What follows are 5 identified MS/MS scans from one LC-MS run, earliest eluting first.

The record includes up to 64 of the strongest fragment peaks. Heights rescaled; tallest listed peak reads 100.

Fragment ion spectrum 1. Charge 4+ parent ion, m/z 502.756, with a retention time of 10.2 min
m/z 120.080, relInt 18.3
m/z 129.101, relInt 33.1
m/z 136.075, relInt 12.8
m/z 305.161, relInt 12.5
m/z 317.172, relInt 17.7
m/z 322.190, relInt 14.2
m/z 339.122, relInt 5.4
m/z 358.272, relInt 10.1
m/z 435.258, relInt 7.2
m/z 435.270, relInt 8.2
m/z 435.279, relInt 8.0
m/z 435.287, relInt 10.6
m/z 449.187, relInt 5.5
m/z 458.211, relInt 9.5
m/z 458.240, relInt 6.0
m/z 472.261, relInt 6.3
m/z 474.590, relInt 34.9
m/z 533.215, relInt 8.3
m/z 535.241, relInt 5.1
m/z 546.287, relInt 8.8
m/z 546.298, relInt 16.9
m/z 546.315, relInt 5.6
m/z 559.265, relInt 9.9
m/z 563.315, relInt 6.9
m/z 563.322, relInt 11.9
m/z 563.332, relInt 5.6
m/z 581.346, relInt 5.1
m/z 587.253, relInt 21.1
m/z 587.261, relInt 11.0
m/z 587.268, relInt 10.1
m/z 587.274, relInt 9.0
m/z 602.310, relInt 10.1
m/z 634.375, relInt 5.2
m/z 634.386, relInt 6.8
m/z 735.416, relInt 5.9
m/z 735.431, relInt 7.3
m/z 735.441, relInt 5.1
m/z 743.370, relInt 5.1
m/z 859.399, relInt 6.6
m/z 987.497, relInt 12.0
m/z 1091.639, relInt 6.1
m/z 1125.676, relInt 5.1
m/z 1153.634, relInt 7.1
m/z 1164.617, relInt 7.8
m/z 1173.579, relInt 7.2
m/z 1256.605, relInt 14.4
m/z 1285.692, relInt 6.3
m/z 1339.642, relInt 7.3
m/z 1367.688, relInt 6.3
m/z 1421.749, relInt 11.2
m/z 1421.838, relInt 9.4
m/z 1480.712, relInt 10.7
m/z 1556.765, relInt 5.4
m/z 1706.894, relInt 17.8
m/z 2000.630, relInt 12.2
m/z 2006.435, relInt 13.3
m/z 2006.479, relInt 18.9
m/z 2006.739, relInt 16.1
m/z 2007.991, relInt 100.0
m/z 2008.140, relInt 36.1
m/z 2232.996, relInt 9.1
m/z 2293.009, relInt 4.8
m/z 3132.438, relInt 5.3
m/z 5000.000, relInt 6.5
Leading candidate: WDRETRSARDTAQIFR
How sure: 0.99
Alternative assignments: nothing close
Peak labels:
m/z 120.080, relInt 18.3, ion imm. F
m/z 129.101, relInt 33.1, ion n/a
m/z 136.075, relInt 12.8, ion n/a
m/z 305.161, relInt 12.5, ion y2-NH3
m/z 317.172, relInt 17.7, ion n/a
m/z 322.190, relInt 14.2, ion y2
m/z 339.122, relInt 5.4, ion n/a
m/z 358.272, relInt 10.1, ion n/a
m/z 435.258, relInt 7.2, ion n/a
m/z 435.270, relInt 8.2, ion y3
m/z 435.279, relInt 8.0, ion n/a
m/z 435.287, relInt 10.6, ion n/a
m/z 449.187, relInt 5.5, ion n/a
m/z 458.211, relInt 9.5, ion b3
m/z 458.240, relInt 6.0, ion n/a
m/z 472.261, relInt 6.3, ion n/a
m/z 474.590, relInt 34.9, ion y12+++
m/z 533.215, relInt 8.3, ion n/a
m/z 535.241, relInt 5.1, ion n/a
m/z 546.287, relInt 8.8, ion n/a
m/z 546.298, relInt 16.9, ion y4-NH3
m/z 546.315, relInt 5.6, ion n/a
m/z 559.265, relInt 9.9, ion a4
m/z 563.315, relInt 6.9, ion n/a
m/z 563.322, relInt 11.9, ion n/a
m/z 563.332, relInt 5.6, ion y4
m/z 581.346, relInt 5.1, ion n/a
m/z 587.253, relInt 21.1, ion n/a
m/z 587.261, relInt 11.0, ion b4
m/z 587.268, relInt 10.1, ion n/a
m/z 587.274, relInt 9.0, ion n/a
m/z 602.310, relInt 10.1, ion n/a
m/z 634.375, relInt 5.2, ion y5
m/z 634.386, relInt 6.8, ion n/a
m/z 735.416, relInt 5.9, ion y6
m/z 735.431, relInt 7.3, ion n/a
m/z 735.441, relInt 5.1, ion n/a
m/z 743.370, relInt 5.1, ion n/a
m/z 859.399, relInt 6.6, ion n/a
m/z 987.497, relInt 12.0, ion n/a
m/z 1091.639, relInt 6.1, ion n/a
m/z 1125.676, relInt 5.1, ion n/a
m/z 1153.634, relInt 7.1, ion n/a
m/z 1164.617, relInt 7.8, ion y10
m/z 1173.579, relInt 7.2, ion n/a
m/z 1256.605, relInt 14.4, ion b10-NH3
m/z 1285.692, relInt 6.3, ion n/a
m/z 1339.642, relInt 7.3, ion n/a
m/z 1367.688, relInt 6.3, ion n/a
m/z 1421.749, relInt 11.2, ion y12
m/z 1421.838, relInt 9.4, ion n/a
m/z 1480.712, relInt 10.7, ion n/a
m/z 1556.765, relInt 5.4, ion b13-NH3
m/z 1706.894, relInt 17.8, ion y14
m/z 2000.630, relInt 12.2, ion n/a
m/z 2006.435, relInt 13.3, ion n/a
m/z 2006.479, relInt 18.9, ion n/a
m/z 2006.739, relInt 16.1, ion n/a
m/z 2007.991, relInt 100.0, ion p
m/z 2008.140, relInt 36.1, ion n/a
m/z 2232.996, relInt 9.1, ion n/a
m/z 2293.009, relInt 4.8, ion n/a
m/z 3132.438, relInt 5.3, ion n/a
m/z 5000.000, relInt 6.5, ion n/a

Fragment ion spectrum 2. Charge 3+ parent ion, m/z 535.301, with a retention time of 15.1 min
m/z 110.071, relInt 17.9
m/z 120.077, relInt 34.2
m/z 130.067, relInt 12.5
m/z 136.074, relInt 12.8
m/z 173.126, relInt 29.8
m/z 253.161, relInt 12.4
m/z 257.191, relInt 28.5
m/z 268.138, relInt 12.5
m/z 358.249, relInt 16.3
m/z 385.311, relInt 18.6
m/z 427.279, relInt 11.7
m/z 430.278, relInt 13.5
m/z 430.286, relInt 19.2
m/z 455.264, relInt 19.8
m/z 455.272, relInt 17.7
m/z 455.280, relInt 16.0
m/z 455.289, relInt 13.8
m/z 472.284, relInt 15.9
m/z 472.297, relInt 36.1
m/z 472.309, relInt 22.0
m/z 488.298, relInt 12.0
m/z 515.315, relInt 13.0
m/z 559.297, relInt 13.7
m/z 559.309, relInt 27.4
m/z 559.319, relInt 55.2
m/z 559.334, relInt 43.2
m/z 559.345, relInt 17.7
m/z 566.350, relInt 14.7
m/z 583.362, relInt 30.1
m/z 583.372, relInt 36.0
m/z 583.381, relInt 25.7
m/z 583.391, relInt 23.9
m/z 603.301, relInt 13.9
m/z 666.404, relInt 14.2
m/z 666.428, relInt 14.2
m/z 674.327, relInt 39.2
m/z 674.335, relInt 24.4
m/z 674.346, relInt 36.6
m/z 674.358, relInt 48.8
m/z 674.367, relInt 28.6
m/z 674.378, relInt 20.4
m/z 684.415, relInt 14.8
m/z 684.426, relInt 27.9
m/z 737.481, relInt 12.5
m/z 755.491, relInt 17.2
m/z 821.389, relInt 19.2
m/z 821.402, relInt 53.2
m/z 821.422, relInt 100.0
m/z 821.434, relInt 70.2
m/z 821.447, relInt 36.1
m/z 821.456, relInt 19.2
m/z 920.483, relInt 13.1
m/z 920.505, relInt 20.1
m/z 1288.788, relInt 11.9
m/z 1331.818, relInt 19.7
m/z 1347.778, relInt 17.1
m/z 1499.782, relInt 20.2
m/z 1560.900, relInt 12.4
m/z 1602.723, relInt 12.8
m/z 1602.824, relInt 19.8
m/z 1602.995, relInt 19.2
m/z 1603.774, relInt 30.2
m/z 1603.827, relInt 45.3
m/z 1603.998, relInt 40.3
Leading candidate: QRGLKTVFDEAIRA
How sure: 0.99
Alternative assignments: nothing close
Peak labels:
m/z 110.071, relInt 17.9, ion n/a
m/z 120.077, relInt 34.2, ion n/a
m/z 130.067, relInt 12.5, ion n/a
m/z 136.074, relInt 12.8, ion n/a
m/z 173.126, relInt 29.8, ion n/a
m/z 253.161, relInt 12.4, ion n/a
m/z 257.191, relInt 28.5, ion n/a
m/z 268.138, relInt 12.5, ion b2-NH3
m/z 358.249, relInt 16.3, ion n/a
m/z 385.311, relInt 18.6, ion n/a
m/z 427.279, relInt 11.7, ion a4
m/z 430.278, relInt 13.5, ion y4
m/z 430.286, relInt 19.2, ion n/a
m/z 455.264, relInt 19.8, ion n/a
m/z 455.272, relInt 17.7, ion b4
m/z 455.280, relInt 16.0, ion n/a
m/z 455.289, relInt 13.8, ion n/a
m/z 472.284, relInt 15.9, ion n/a
m/z 472.297, relInt 36.1, ion n/a
m/z 472.309, relInt 22.0, ion n/a
m/z 488.298, relInt 12.0, ion n/a
m/z 515.315, relInt 13.0, ion n/a
m/z 559.297, relInt 13.7, ion n/a
m/z 559.309, relInt 27.4, ion n/a
m/z 559.319, relInt 55.2, ion y5
m/z 559.334, relInt 43.2, ion n/a
m/z 559.345, relInt 17.7, ion n/a
m/z 566.350, relInt 14.7, ion n/a
m/z 583.362, relInt 30.1, ion n/a
m/z 583.372, relInt 36.0, ion b5
m/z 583.381, relInt 25.7, ion n/a
m/z 583.391, relInt 23.9, ion n/a
m/z 603.301, relInt 13.9, ion n/a
m/z 666.404, relInt 14.2, ion b6-H2O
m/z 666.428, relInt 14.2, ion n/a
m/z 674.327, relInt 39.2, ion n/a
m/z 674.335, relInt 24.4, ion n/a
m/z 674.346, relInt 36.6, ion y6
m/z 674.358, relInt 48.8, ion n/a
m/z 674.367, relInt 28.6, ion n/a
m/z 674.378, relInt 20.4, ion n/a
m/z 684.415, relInt 14.8, ion b6
m/z 684.426, relInt 27.9, ion n/a
m/z 737.481, relInt 12.5, ion n/a
m/z 755.491, relInt 17.2, ion n/a
m/z 821.389, relInt 19.2, ion n/a
m/z 821.402, relInt 53.2, ion n/a
m/z 821.422, relInt 100.0, ion y7
m/z 821.434, relInt 70.2, ion n/a
m/z 821.447, relInt 36.1, ion n/a
m/z 821.456, relInt 19.2, ion n/a
m/z 920.483, relInt 13.1, ion y8
m/z 920.505, relInt 20.1, ion n/a
m/z 1288.788, relInt 11.9, ion n/a
m/z 1331.818, relInt 19.7, ion n/a
m/z 1347.778, relInt 17.1, ion n/a
m/z 1499.782, relInt 20.2, ion n/a
m/z 1560.900, relInt 12.4, ion n/a
m/z 1602.723, relInt 12.8, ion n/a
m/z 1602.824, relInt 19.8, ion n/a
m/z 1602.995, relInt 19.2, ion n/a
m/z 1603.774, relInt 30.2, ion n/a
m/z 1603.827, relInt 45.3, ion n/a
m/z 1603.998, relInt 40.3, ion n/a

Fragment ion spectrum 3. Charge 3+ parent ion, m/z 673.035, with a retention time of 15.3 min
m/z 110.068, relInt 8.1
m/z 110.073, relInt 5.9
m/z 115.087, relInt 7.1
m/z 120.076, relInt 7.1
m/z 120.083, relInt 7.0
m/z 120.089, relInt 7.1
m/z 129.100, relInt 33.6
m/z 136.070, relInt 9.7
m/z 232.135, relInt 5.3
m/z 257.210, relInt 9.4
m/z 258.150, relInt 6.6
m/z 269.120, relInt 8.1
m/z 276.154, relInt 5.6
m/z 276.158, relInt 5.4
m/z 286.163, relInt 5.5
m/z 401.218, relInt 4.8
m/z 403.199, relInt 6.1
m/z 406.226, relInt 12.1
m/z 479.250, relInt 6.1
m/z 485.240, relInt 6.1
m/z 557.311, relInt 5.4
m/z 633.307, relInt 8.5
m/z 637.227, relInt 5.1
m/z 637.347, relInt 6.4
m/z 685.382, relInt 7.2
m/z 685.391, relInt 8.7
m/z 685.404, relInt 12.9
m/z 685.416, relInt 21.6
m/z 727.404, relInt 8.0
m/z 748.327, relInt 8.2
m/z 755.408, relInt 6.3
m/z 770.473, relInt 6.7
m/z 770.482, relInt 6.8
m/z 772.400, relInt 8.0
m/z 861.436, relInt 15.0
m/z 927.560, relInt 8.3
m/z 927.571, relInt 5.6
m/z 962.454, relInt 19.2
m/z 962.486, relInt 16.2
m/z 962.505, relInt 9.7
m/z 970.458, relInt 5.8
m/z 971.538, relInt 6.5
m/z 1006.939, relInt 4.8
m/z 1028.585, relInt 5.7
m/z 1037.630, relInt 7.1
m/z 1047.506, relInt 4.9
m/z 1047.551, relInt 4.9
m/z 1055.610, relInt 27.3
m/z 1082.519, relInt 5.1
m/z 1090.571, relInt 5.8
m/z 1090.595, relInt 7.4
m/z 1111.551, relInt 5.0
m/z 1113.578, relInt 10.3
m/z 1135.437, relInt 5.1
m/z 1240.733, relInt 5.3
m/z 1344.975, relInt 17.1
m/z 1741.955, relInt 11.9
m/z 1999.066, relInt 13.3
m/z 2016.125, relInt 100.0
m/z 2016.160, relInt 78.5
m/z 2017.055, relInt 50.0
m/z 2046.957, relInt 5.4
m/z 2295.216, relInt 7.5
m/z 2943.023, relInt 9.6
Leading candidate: ERTVAKLEKTIDDLEEK
How sure: 0.99
Alternative assignments: nothing close
Peak labels:
m/z 110.068, relInt 8.1, ion n/a
m/z 110.073, relInt 5.9, ion n/a
m/z 115.087, relInt 7.1, ion n/a
m/z 120.076, relInt 7.1, ion n/a
m/z 120.083, relInt 7.0, ion n/a
m/z 120.089, relInt 7.1, ion n/a
m/z 129.100, relInt 33.6, ion y1-H2O
m/z 136.070, relInt 9.7, ion n/a
m/z 232.135, relInt 5.3, ion n/a
m/z 257.210, relInt 9.4, ion n/a
m/z 258.150, relInt 6.6, ion a2
m/z 269.120, relInt 8.1, ion b2-NH3
m/z 276.154, relInt 5.6, ion y2
m/z 276.158, relInt 5.4, ion n/a
m/z 286.163, relInt 5.5, ion b2
m/z 401.218, relInt 4.8, ion n/a
m/z 403.199, relInt 6.1, ion n/a
m/z 406.226, relInt 12.1, ion n/a
m/z 479.250, relInt 6.1, ion n/a
m/z 485.240, relInt 6.1, ion n/a
m/z 557.311, relInt 5.4, ion b5
m/z 633.307, relInt 8.5, ion y5
m/z 637.227, relInt 5.1, ion n/a
m/z 637.347, relInt 6.4, ion n/a
m/z 685.382, relInt 7.2, ion n/a
m/z 685.391, relInt 8.7, ion n/a
m/z 685.404, relInt 12.9, ion b6
m/z 685.416, relInt 21.6, ion n/a
m/z 727.404, relInt 8.0, ion n/a
m/z 748.327, relInt 8.2, ion y6
m/z 755.408, relInt 6.3, ion n/a
m/z 770.473, relInt 6.7, ion n/a
m/z 770.482, relInt 6.8, ion n/a
m/z 772.400, relInt 8.0, ion n/a
m/z 861.436, relInt 15.0, ion y7
m/z 927.560, relInt 8.3, ion b8
m/z 927.571, relInt 5.6, ion n/a
m/z 962.454, relInt 19.2, ion y8
m/z 962.486, relInt 16.2, ion n/a
m/z 962.505, relInt 9.7, ion n/a
m/z 970.458, relInt 5.8, ion n/a
m/z 971.538, relInt 6.5, ion n/a
m/z 1006.939, relInt 4.8, ion n/a
m/z 1028.585, relInt 5.7, ion n/a
m/z 1037.630, relInt 7.1, ion b9-H2O
m/z 1047.506, relInt 4.9, ion n/a
m/z 1047.551, relInt 4.9, ion n/a
m/z 1055.610, relInt 27.3, ion b9
m/z 1082.519, relInt 5.1, ion n/a
m/z 1090.571, relInt 5.8, ion y9
m/z 1090.595, relInt 7.4, ion n/a
m/z 1111.551, relInt 5.0, ion n/a
m/z 1113.578, relInt 10.3, ion n/a
m/z 1135.437, relInt 5.1, ion n/a
m/z 1240.733, relInt 5.3, ion n/a
m/z 1344.975, relInt 17.1, ion n/a
m/z 1741.955, relInt 11.9, ion b15
m/z 1999.066, relInt 13.3, ion n/a
m/z 2016.125, relInt 100.0, ion n/a
m/z 2016.160, relInt 78.5, ion n/a
m/z 2017.055, relInt 50.0, ion n/a
m/z 2046.957, relInt 5.4, ion n/a
m/z 2295.216, relInt 7.5, ion n/a
m/z 2943.023, relInt 9.6, ion n/a

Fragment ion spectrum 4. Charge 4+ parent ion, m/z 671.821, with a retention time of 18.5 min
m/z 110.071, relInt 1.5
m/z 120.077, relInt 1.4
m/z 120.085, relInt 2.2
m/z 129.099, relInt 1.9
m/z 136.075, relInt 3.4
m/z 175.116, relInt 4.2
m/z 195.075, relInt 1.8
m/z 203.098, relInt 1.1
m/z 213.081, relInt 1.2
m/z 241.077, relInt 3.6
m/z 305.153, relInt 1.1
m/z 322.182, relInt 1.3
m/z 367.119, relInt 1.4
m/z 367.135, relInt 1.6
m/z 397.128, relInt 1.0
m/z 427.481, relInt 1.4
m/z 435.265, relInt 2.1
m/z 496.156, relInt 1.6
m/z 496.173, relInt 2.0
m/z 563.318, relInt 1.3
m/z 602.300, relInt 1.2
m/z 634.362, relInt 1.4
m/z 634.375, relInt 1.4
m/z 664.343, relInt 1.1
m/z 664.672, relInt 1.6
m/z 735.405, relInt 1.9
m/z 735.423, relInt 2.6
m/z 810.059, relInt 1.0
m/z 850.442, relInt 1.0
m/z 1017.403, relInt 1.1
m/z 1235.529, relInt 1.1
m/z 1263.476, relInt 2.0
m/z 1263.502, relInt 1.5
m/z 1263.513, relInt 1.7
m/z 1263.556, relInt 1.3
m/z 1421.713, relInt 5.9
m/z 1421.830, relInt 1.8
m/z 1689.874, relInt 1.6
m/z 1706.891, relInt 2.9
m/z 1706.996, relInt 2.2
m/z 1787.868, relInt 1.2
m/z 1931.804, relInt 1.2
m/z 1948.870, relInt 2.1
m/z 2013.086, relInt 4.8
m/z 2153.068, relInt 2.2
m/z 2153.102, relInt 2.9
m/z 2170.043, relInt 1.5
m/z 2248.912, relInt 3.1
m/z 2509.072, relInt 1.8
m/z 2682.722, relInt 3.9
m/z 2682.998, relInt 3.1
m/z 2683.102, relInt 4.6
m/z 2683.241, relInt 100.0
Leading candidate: [Gln->pyro-Glu]-QEGSEYWDRETRSARDTAQIFR
How sure: 0.90
Alternative assignments: nothing close
Peak labels:
m/z 110.071, relInt 1.5, ion n/a
m/z 120.077, relInt 1.4, ion imm. F
m/z 120.085, relInt 2.2, ion n/a
m/z 129.099, relInt 1.9, ion n/a
m/z 136.075, relInt 3.4, ion imm. Y
m/z 175.116, relInt 4.2, ion y1
m/z 195.075, relInt 1.8, ion n/a
m/z 203.098, relInt 1.1, ion n/a
m/z 213.081, relInt 1.2, ion a2
m/z 241.077, relInt 3.6, ion b2
m/z 305.153, relInt 1.1, ion y2-NH3
m/z 322.182, relInt 1.3, ion y2
m/z 367.119, relInt 1.4, ion b4-H2O
m/z 367.135, relInt 1.6, ion n/a
m/z 397.128, relInt 1.0, ion n/a
m/z 427.481, relInt 1.4, ion n/a
m/z 435.265, relInt 2.1, ion y3
m/z 496.156, relInt 1.6, ion n/a
m/z 496.173, relInt 2.0, ion b5-H2O
m/z 563.318, relInt 1.3, ion y4
m/z 602.300, relInt 1.2, ion n/a
m/z 634.362, relInt 1.4, ion y5
m/z 634.375, relInt 1.4, ion n/a
m/z 664.343, relInt 1.1, ion n/a
m/z 664.672, relInt 1.6, ion n/a
m/z 735.405, relInt 1.9, ion n/a
m/z 735.423, relInt 2.6, ion y6
m/z 810.059, relInt 1.0, ion n/a
m/z 850.442, relInt 1.0, ion y7
m/z 1017.403, relInt 1.1, ion b17-NH3++
m/z 1235.529, relInt 1.1, ion n/a
m/z 1263.476, relInt 2.0, ion n/a
m/z 1263.502, relInt 1.5, ion b10
m/z 1263.513, relInt 1.7, ion n/a
m/z 1263.556, relInt 1.3, ion n/a
m/z 1421.713, relInt 5.9, ion y12
m/z 1421.830, relInt 1.8, ion n/a
m/z 1689.874, relInt 1.6, ion y14-NH3
m/z 1706.891, relInt 2.9, ion y14
m/z 1706.996, relInt 2.2, ion n/a
m/z 1787.868, relInt 1.2, ion n/a
m/z 1931.804, relInt 1.2, ion b16-H2O
m/z 1948.870, relInt 2.1, ion n/a
m/z 2013.086, relInt 4.8, ion n/a
m/z 2153.068, relInt 2.2, ion y17-H2O
m/z 2153.102, relInt 2.9, ion n/a
m/z 2170.043, relInt 1.5, ion n/a
m/z 2248.912, relInt 3.1, ion n/a
m/z 2509.072, relInt 1.8, ion n/a
m/z 2682.722, relInt 3.9, ion n/a
m/z 2682.998, relInt 3.1, ion n/a
m/z 2683.102, relInt 4.6, ion n/a
m/z 2683.241, relInt 100.0, ion n/a

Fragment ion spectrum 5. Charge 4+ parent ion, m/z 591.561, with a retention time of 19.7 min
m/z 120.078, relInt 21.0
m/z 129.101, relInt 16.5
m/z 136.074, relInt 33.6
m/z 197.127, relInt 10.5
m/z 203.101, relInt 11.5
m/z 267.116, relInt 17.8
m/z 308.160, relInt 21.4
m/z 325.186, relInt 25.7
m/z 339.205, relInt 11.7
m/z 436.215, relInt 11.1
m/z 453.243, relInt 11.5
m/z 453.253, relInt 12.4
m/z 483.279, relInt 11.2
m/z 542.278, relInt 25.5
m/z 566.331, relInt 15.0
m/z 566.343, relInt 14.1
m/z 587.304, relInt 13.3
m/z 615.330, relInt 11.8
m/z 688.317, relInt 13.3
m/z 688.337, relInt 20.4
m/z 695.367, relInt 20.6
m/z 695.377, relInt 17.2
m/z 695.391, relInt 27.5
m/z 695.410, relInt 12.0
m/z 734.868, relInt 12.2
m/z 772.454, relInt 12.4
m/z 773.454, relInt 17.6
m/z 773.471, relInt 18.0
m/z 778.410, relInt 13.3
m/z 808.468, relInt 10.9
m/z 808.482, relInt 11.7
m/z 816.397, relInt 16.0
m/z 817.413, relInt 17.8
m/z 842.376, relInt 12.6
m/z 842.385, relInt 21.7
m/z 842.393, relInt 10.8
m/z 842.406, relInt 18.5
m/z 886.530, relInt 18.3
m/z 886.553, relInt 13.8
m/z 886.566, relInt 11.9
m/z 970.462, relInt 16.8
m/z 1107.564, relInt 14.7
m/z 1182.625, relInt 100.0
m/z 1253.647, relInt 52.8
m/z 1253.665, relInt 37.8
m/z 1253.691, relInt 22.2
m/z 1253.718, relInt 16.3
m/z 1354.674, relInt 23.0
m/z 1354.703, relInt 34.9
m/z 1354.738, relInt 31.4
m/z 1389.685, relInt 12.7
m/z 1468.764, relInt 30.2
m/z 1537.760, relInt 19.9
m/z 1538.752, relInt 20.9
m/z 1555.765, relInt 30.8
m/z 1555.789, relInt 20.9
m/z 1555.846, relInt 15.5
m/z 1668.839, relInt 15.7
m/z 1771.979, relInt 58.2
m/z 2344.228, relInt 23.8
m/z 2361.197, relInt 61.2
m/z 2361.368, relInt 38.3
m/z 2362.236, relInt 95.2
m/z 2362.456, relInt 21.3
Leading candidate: NPIQLELSNTAVLHQMRRDQ
How sure: 0.99
Alternative assignments: nothing close
Peak labels:
m/z 120.078, relInt 21.0, ion n/a
m/z 129.101, relInt 16.5, ion n/a
m/z 136.074, relInt 33.6, ion n/a
m/z 197.127, relInt 10.5, ion n/a
m/z 203.101, relInt 11.5, ion n/a
m/z 267.116, relInt 17.8, ion n/a
m/z 308.160, relInt 21.4, ion b3-NH3
m/z 325.186, relInt 25.7, ion b3
m/z 339.205, relInt 11.7, ion PIQ internal
m/z 436.215, relInt 11.1, ion b4-NH3
m/z 453.243, relInt 11.5, ion b4
m/z 453.253, relInt 12.4, ion n/a
m/z 483.279, relInt 11.2, ion n/a
m/z 542.278, relInt 25.5, ion y8++
m/z 566.331, relInt 15.0, ion b5
m/z 566.343, relInt 14.1, ion n/a
m/z 587.304, relInt 13.3, ion p-NH3++++
m/z 615.330, relInt 11.8, ion n/a
m/z 688.317, relInt 13.3, ion y5-NH3
m/z 688.337, relInt 20.4, ion n/a
m/z 695.367, relInt 20.6, ion n/a
m/z 695.377, relInt 17.2, ion b6
m/z 695.391, relInt 27.5, ion n/a
m/z 695.410, relInt 12.0, ion n/a
m/z 734.868, relInt 12.2, ion y12++
m/z 772.454, relInt 12.4, ion n/a
m/z 773.454, relInt 17.6, ion n/a
m/z 773.471, relInt 18.0, ion n/a
m/z 778.410, relInt 13.3, ion y13++
m/z 808.468, relInt 10.9, ion b7
m/z 808.482, relInt 11.7, ion n/a
m/z 816.397, relInt 16.0, ion y6-NH3
m/z 817.413, relInt 17.8, ion n/a
m/z 842.376, relInt 12.6, ion n/a
m/z 842.385, relInt 21.7, ion n/a
m/z 842.393, relInt 10.8, ion n/a
m/z 842.406, relInt 18.5, ion n/a
m/z 886.530, relInt 18.3, ion n/a
m/z 886.553, relInt 13.8, ion n/a
m/z 886.566, relInt 11.9, ion n/a
m/z 970.462, relInt 16.8, ion y7
m/z 1107.564, relInt 14.7, ion n/a
m/z 1182.625, relInt 100.0, ion y9
m/z 1253.647, relInt 52.8, ion y10
m/z 1253.665, relInt 37.8, ion n/a
m/z 1253.691, relInt 22.2, ion n/a
m/z 1253.718, relInt 16.3, ion n/a
m/z 1354.674, relInt 23.0, ion n/a
m/z 1354.703, relInt 34.9, ion y11
m/z 1354.738, relInt 31.4, ion n/a
m/z 1389.685, relInt 12.7, ion n/a
m/z 1468.764, relInt 30.2, ion y12
m/z 1537.760, relInt 19.9, ion y13-H2O
m/z 1538.752, relInt 20.9, ion y13-NH3
m/z 1555.765, relInt 30.8, ion y13
m/z 1555.789, relInt 20.9, ion n/a
m/z 1555.846, relInt 15.5, ion n/a
m/z 1668.839, relInt 15.7, ion y14
m/z 1771.979, relInt 58.2, ion b16-H2O
m/z 2344.228, relInt 23.8, ion n/a
m/z 2361.197, relInt 61.2, ion n/a
m/z 2361.368, relInt 38.3, ion n/a
m/z 2362.236, relInt 95.2, ion n/a
m/z 2362.456, relInt 21.3, ion n/a

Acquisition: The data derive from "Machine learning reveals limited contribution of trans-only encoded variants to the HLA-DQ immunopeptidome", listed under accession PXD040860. Source species: Homo sapiens. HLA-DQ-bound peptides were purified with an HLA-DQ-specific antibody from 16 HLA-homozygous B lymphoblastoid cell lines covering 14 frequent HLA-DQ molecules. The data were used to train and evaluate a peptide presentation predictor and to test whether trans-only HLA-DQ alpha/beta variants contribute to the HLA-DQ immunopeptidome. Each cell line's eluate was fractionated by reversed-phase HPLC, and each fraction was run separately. These are peptides measured without any protease digest. Data acquired on TripleTOF 5600.